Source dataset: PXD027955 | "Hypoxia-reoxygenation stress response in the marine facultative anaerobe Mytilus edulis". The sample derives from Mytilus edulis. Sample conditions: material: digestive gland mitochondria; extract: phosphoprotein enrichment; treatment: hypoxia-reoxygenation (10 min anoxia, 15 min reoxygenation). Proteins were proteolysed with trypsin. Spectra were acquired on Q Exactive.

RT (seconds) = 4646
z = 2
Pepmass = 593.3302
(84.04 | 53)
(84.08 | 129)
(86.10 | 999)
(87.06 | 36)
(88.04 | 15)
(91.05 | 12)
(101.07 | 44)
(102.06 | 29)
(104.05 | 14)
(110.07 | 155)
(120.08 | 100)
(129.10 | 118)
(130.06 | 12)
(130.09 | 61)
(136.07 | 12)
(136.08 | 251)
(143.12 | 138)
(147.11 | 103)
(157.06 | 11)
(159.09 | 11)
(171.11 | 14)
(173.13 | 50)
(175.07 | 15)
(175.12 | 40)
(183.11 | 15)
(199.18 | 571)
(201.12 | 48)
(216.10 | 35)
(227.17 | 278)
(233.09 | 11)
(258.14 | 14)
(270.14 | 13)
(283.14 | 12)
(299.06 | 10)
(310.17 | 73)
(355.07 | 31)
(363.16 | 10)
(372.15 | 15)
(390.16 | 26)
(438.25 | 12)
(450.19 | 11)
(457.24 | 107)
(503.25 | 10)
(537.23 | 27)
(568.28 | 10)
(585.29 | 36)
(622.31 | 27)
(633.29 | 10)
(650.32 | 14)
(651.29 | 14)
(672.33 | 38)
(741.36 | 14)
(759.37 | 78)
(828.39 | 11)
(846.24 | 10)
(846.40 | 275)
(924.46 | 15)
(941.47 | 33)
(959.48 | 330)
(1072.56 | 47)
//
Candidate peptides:
1. ILLSSSQFYK	0.99
Calculated monoisotopic mass: 1184.6441 Da
Precursor mass error: +1.5 ppm
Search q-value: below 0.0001
Residues whose order the peaks leave open: none
Assignments:
y1 147.11
y2 310.17
y3 457.24
y4 585.29
y5 672.33
y6 759.37
y7 846.40
y8 959.48
y9 1072.56
b2 227.17
y1-H2O 129.10
y1-NH3 130.09
y4-NH3 568.28
y6-H2O 741.36
y7-H2O 828.39
y8-H2O 941.47
a2 199.18
SS-H2O internal 157.06
LS-CO internal 173.13
SS internal 175.07
LS-H2O internal 183.11
LS internal 201.12
SQ internal 216.10
SQF internal 363.16
SSSQ internal 390.16
SSQF internal 450.19
Q-NH3 immonium 84.04
K-NH3 immonium 84.08
L/I immonium 86.10
Q immonium 101.07
F immonium 120.08
Y immonium 136.08